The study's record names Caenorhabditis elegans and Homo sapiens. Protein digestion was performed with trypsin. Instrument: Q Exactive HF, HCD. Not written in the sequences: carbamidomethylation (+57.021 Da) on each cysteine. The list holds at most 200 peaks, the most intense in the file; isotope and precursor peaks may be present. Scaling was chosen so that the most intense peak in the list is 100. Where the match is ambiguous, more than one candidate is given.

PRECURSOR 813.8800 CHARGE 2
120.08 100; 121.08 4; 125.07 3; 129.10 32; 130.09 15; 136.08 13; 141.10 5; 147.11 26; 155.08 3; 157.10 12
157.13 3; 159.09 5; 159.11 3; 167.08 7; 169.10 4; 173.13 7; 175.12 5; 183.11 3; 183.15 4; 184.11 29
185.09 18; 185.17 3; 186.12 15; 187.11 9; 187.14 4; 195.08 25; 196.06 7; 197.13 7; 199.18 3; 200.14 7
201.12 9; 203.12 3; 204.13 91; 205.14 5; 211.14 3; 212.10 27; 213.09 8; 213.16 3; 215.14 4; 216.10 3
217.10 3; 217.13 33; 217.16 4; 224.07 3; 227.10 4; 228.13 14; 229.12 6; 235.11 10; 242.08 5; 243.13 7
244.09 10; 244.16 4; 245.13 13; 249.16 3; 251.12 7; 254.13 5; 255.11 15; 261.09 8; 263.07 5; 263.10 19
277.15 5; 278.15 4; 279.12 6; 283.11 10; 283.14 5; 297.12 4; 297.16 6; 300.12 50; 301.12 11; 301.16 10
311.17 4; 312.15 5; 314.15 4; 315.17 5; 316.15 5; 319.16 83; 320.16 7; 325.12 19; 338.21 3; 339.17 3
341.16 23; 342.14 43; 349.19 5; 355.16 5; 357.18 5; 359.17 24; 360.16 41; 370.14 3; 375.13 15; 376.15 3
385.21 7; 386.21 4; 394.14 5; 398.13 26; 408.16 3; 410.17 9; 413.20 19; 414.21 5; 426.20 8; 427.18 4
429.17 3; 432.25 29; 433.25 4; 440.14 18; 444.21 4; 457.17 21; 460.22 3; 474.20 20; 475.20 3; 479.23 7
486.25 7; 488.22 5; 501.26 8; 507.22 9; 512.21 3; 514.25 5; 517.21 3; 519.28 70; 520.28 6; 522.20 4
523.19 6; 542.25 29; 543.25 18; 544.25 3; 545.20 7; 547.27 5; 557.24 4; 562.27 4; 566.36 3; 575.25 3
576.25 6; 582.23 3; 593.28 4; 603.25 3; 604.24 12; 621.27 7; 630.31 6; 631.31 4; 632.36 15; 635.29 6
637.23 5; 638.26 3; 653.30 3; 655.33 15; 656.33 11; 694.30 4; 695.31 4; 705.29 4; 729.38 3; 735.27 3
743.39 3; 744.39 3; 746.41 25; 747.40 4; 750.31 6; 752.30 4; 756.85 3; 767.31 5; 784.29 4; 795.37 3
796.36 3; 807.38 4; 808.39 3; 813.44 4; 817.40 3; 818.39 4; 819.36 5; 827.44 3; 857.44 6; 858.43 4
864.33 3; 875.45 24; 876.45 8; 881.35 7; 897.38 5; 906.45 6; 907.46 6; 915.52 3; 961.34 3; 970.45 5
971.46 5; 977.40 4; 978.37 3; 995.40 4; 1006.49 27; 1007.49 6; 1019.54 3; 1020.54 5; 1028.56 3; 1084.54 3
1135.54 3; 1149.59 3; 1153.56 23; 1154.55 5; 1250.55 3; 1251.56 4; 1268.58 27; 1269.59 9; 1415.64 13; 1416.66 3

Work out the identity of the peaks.
y1 = 147.11; y2 = 204.13; y3 = 319.16; y4 = 432.25; y5 = 519.28; y6 = 632.36; y7 = 746.41; y8 = 875.45; y9 = 1006.49; y10 = 1153.56; y11 = 1268.58; y12 = 1415.64; y13^2+ = 756.85; b2 = 212.10; b3 = 359.17; b4 = 474.20; b5 = 621.27; b6 = 752.30; b7 = 881.35; b8 = 995.40; y1-H2O = 129.10; y1-NH3 = 130.09; y2-H2O = 186.12; y2-NH3 = 187.11; y5-H2O = 501.26; y7-NH3 = 729.38; y8-H2O = 857.44; y10-H2O = 1135.54; y11-NH3 = 1251.56; b2-NH3 = 195.08; b3-H2O = 341.16; b3-NH3 = 342.14; b4-NH3 = 457.17; b5-H2O = 603.25; b5-NH3 = 604.24; b6-NH3 = 735.27; b7-NH3 = 864.33; b8-NH3 = 978.37; a2 = 184.11; a5 = 593.28; int(IS-CO) = 173.13; int(IS-H2O) = 183.11; int(NI-CO) = 200.14; int(IS) = 201.12; int(EN-CO) = 216.10; int(PF-CO) = 217.13; int(NI) = 228.13; int(ID) = 229.12; int(FD-CO) = 235.11; int(EN) = 244.09; int(PF) = 245.13; int(FM-CO) = 251.12; int(ME) = 261.09; int(FD) = 263.10; int(FM) = 279.12; int(NIS-H2O) = 297.16; int(NIS) = 315.17; int(SID) = 316.15; int(ENI-H2O) = 339.17; int(ENI) = 357.18; int(PFD) = 360.16; int(MEN) = 375.13; int(DFM) = 394.14; int(FME) = 408.16; int(ENIS) = 444.21; int(MENI) = 488.22; int(PFDF) = 507.22; int(FMEN) = 522.20; int(DFME) = 523.19; int(PFDFME) = 767.31; immonium F = 120.08; immonium F iso1 = 121.08; y2 iso1 = 205.14; y3 iso1 = 320.16; y4 iso1 = 433.25; b4 iso1 = 475.20; y5 iso1 = 520.28; y8 iso1 = 876.45; y9 iso1 = 1007.49; y10 iso1 = 1154.55; y11 iso1 = 1269.59

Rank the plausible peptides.
NPFDFMENISIDGK (almost certain, 99%)

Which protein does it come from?
Ribonucleoside-diphosphate reductase small chain (rnr-2, P42170, Caenorhabditis elegans), residues 337 to 350.

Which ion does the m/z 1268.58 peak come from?
m/z 1268.58: y11, the last 11 residues (DFMENISIDGK), charge 1+.